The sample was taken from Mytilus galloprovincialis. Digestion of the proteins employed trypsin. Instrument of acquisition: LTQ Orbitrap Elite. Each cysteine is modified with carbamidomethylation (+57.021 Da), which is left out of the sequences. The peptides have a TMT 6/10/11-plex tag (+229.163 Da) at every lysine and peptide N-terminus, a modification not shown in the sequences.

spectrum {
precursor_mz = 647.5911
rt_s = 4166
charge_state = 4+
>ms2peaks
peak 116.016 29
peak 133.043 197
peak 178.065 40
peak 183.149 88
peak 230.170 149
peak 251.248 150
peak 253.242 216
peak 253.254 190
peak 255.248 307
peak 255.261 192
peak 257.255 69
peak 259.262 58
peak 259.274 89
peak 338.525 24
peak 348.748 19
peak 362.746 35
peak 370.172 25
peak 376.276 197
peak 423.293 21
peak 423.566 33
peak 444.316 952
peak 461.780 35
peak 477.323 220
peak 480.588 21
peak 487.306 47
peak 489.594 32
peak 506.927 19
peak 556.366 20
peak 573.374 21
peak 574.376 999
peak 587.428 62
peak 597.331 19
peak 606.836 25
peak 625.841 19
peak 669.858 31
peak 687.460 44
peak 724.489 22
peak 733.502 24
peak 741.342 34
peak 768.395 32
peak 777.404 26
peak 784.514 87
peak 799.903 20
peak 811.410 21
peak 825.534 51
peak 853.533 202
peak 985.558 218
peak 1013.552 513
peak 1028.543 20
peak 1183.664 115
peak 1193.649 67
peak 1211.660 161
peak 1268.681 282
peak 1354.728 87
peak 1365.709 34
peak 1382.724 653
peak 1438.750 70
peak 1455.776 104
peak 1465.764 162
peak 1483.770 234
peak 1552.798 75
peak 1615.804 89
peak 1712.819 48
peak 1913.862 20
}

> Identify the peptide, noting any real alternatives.
KHECPTGNTCCPLPTK - 99%

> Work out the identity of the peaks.
imm C(cam) (133.043) | tag ion (230.170) | b4^3+ (338.525) | b2^2+ (362.746) | int. PTGN (370.172) | y1 (376.276) | b7^3+ (423.566) | y2 (477.323) | y3-H2O (556.366) | y3 (574.376) | b1 (587.428) | b6-H2O^2+ (597.331) | b7-H2O^2+ (625.841) | y4 (687.460) | b2 (724.489) | y5 (784.514) | a3 (825.534) | b3 (853.533) | b4 (1013.552) | a6 (1183.664) | b6-H2O (1193.649) | b6 (1211.660) | b7 (1268.681) | a8 (1354.728) | b8-NH3 (1365.709) | b8 (1382.724) | a9 (1455.776) | b9-H2O (1465.764) | b9 (1483.770)

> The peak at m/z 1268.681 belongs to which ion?
The peak at m/z 1268.681 is assigned to b7, which represents the first 7 residues (KHECPTG), charge 1+.